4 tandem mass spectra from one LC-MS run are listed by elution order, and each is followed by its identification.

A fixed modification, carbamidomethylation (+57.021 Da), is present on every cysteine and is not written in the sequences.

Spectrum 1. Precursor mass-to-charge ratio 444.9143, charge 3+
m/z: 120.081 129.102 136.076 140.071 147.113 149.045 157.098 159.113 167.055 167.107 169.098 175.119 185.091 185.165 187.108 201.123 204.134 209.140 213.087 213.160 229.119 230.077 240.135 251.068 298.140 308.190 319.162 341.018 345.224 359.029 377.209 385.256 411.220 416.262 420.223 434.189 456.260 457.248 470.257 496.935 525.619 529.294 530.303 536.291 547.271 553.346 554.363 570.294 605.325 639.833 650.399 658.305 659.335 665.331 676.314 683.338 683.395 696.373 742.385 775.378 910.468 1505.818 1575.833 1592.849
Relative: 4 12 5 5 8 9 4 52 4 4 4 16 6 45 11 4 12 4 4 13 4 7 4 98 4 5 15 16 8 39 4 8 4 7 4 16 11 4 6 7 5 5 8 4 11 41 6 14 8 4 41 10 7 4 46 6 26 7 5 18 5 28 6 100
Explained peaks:
m/z 175.12: y1
m/z 385.26: y3
m/z 553.35: y5
m/z 650.40: y6
m/z 683.34: b6
m/z 529.29: y10-H2O++
m/z 240.14: b2-H2O
m/z 185.09: b3-NH3++
m/z 665.33: b6-H2O
Rank 1: EKQPAEPPAPLR
Posterior probability: 0.90
Next best: -
Molecular formula: C59H97N17O18
Backbone bonds with an ion: 4 of 11
Likely interfering peptide: SVSPLRPETEARPPSR, charge 4, m/z 445.49; its peaks: b2 187.11, y4 456.26, y6 683.40, y13 1505.82, y14 1592.85

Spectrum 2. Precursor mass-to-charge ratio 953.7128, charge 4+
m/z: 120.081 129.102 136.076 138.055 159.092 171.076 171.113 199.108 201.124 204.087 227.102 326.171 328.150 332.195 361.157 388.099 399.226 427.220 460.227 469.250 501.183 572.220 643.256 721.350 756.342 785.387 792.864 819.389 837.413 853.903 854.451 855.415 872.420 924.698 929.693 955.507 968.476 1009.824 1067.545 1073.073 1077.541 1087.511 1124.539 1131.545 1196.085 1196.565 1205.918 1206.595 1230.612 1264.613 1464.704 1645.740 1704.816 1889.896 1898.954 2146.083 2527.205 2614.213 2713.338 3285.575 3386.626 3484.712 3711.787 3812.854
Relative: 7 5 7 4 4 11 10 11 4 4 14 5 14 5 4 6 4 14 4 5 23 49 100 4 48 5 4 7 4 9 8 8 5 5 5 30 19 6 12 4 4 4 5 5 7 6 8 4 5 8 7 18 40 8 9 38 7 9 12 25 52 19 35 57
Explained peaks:
m/z 332.20: y3
m/z 469.25: y4
m/z 968.48: y9
m/z 1067.55: y10
m/z 1230.61: y11
m/z 3484.71: y30
m/z 199.11: b2
m/z 328.15: b3
m/z 427.22: b4
m/z 129.10: y1-H2O
m/z 201.12: y2-NH3
m/z 837.41: y14-H2O++
m/z 171.11: a2
m/z 399.23: a4
m/z 120.08: immonium F
m/z 136.08: immonium Y
m/z 159.09: immonium W
Rank 1: TPEVTCVVVDVSHEDPEVQFKWYVDGVEVHNAK
Posterior probability: 0.90
Next best: -
Molecular formula: C170H255N43O55S
Backbone bonds with an ion: 8 of 32

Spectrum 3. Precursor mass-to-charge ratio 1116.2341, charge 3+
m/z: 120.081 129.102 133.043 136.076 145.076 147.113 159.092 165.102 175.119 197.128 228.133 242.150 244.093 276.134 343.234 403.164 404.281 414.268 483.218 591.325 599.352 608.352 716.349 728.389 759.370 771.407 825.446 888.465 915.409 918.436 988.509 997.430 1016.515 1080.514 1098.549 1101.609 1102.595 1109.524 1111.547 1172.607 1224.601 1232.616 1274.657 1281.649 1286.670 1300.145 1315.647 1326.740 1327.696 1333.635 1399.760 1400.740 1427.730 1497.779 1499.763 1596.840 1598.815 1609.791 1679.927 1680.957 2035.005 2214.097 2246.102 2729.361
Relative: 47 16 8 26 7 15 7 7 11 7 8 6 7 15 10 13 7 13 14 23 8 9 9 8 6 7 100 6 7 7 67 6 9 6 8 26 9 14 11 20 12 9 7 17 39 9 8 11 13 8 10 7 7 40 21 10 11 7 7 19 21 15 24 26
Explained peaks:
m/z 147.11: y1
m/z 343.23: y3
m/z 414.27: y4
m/z 599.35: y6
m/z 728.39: y7
m/z 825.45: y8
m/z 988.51: y9
m/z 1286.67: y12
m/z 1399.76: y13
m/z 244.09: b2
m/z 2246.10: b19
m/z 129.10: y1-H2O
m/z 915.41: b7-NH3
m/z 197.13: internal PV
m/z 228.13: internal IN
m/z 276.13: internal FQ
m/z 403.16: internal LCE
m/z 483.22: internal PEGQA
m/z 120.08: immonium F
m/z 133.04: immonium C(cam)
m/z 136.08: immonium Y
m/z 159.09: immonium W
Rank 1: ENFQNWLKDGTVLCELINALYPEGQAPVK
Posterior probability: 0.90
Next best: -
Molecular formula: C151H232N38O46S
Backbone bonds with an ion: 11 of 28

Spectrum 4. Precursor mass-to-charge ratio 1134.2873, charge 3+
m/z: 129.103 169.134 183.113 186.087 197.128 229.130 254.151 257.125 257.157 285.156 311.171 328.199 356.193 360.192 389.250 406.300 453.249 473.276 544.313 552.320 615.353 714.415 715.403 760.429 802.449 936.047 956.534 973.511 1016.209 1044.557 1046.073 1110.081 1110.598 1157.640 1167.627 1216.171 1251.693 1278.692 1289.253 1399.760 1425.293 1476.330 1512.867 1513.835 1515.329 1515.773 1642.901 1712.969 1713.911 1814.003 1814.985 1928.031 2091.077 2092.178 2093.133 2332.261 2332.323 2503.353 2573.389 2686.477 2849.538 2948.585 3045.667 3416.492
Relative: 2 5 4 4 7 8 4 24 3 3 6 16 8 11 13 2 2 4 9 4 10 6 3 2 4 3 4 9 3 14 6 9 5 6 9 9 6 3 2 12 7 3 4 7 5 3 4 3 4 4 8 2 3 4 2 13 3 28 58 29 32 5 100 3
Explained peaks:
m/z 389.25: y3
m/z 802.45: y7
m/z 973.51: y9
m/z 1044.56: y10
m/z 1157.64: y11
m/z 1399.76: y13
m/z 1512.87: y14
m/z 1814.00: y17
m/z 1110.08: y20++
m/z 2332.26: y21
m/z 1216.17: y22++
m/z 1251.69: y23++
m/z 2573.39: y24
m/z 2686.48: y25
m/z 2849.54: y26
m/z 1425.29: y26++
m/z 2948.59: y27
m/z 3045.67: y28
m/z 285.16: b4
m/z 356.19: b5
m/z 453.25: b6
m/z 552.32: b7
m/z 1278.69: y24-NH3++
m/z 1642.90: y32-NH3++
m/z 129.10: a2
m/z 328.20: a5
m/z 169.13: internal PV-CO
m/z 186.09: internal NA
m/z 197.13: internal PV
m/z 257.13: internal NAA
m/z 360.19: internal PVY
m/z 473.28: internal PVYL
m/z 544.31: internal PVYLA
m/z 615.35: internal PVYLAA
Rank 1: VGAGAPVYLAAVLEYLTAEILELAGNAARDNKK
Posterior probability: 0.99
Next best: -
Molecular formula: C153H250N40O47
Backbone bonds with an ion: 18 of 32

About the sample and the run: The material is from Homo sapiens. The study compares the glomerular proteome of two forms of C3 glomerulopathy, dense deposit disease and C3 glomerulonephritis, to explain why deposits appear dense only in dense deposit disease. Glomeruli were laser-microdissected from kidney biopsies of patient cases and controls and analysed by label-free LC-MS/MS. Conditions of this sample: material: laser-microdissected glomeruli (FFPE kidney biopsy). The digest was prepared with trypsin.